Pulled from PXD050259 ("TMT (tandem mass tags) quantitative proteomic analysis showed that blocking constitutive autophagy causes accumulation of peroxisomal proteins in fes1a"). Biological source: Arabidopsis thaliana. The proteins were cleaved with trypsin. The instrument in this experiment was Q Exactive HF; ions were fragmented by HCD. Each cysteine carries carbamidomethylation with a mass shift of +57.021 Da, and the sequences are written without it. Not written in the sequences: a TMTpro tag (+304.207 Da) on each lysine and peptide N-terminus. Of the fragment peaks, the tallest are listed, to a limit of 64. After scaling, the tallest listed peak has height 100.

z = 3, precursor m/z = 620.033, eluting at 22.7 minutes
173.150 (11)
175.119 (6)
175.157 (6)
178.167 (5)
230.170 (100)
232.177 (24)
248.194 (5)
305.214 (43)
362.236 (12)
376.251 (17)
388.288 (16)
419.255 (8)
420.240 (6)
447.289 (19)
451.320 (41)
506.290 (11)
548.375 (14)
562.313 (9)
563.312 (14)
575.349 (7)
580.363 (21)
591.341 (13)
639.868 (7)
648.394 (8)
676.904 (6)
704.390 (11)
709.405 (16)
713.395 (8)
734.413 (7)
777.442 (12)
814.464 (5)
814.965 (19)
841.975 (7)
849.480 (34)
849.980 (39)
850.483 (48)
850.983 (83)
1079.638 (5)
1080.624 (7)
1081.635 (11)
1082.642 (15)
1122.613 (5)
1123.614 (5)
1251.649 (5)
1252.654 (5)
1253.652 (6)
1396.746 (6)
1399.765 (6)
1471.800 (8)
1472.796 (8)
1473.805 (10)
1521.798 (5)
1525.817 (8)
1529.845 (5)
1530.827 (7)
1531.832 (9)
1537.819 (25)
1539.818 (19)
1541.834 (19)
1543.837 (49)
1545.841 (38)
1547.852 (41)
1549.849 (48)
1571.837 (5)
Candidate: GGSGGPKEEK
Estimated confidence: 90%
Chemical formula: C62[13C]21H139N15[15N]6O25; Calculated monoisotopic mass: 1857.0778 Da; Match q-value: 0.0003; Observed mass: 1857.077 Da
Peak identities:
ion	m/z
y1	451.320
y2	580.363
y3	709.405
y6^2+	648.394
y7^2+	676.904
b1	362.236
b2	419.255
b3	506.290
b4	563.312
b7^2+	575.349
b8^2+	639.868
b9^2+	704.390
whole tag	305.214